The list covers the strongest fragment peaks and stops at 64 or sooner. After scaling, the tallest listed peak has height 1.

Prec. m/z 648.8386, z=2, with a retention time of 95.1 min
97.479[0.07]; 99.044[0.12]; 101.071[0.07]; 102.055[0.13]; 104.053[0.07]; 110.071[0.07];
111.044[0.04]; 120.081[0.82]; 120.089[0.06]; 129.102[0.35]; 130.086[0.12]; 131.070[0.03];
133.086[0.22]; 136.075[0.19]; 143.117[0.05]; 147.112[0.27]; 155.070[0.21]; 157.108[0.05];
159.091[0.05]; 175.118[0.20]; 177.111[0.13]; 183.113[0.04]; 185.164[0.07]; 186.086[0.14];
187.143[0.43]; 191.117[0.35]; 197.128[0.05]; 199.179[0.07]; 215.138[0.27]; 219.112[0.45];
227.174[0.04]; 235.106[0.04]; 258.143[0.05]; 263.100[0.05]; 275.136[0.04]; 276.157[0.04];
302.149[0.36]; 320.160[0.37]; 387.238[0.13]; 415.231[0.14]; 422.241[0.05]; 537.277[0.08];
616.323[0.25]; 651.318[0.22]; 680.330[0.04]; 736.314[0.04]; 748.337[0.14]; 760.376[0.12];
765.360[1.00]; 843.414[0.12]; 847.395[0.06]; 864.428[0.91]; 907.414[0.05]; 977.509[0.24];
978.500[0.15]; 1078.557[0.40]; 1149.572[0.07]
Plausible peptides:
#1 FATLVNNNFTR: 99%
PTMs: none; Calculated mass: 1295.6622 Da; Matched intensity: 63%; Bond coverage: 7 of 10; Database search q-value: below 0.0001; Protein match: Nucleolar pre-ribosomal-associated protein 2 (URB2, P47108); Residues: 567-577; Residues the ladder does not order: F1-A2, N8-T10
Assignments: immonium F (120.081) | y1-H2O (157.108) | y1 (175.118) | internal TL-CO (187.143) | a2 (191.117) | internal TL-H2O (197.128) | internal TL (215.138) | b2 (219.112) | b3-H2O (302.149) | b3 (320.160) | b4-H2O (415.231) | y4 (537.277) | y5 (651.318) | y6-NH3 (748.337) | y6 (765.360) | y7-NH3 (847.395) | y7 (864.428) | y8 (977.509) | y9 (1078.557)

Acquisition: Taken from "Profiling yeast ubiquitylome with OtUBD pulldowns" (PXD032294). The sample material stems from Saccharomyces cerevisiae. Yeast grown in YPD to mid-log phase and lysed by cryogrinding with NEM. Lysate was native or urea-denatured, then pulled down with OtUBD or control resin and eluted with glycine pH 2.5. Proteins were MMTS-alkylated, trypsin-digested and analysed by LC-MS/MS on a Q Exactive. The digestion used trypsin. Tandem mass spectra were obtained on Q Exactive.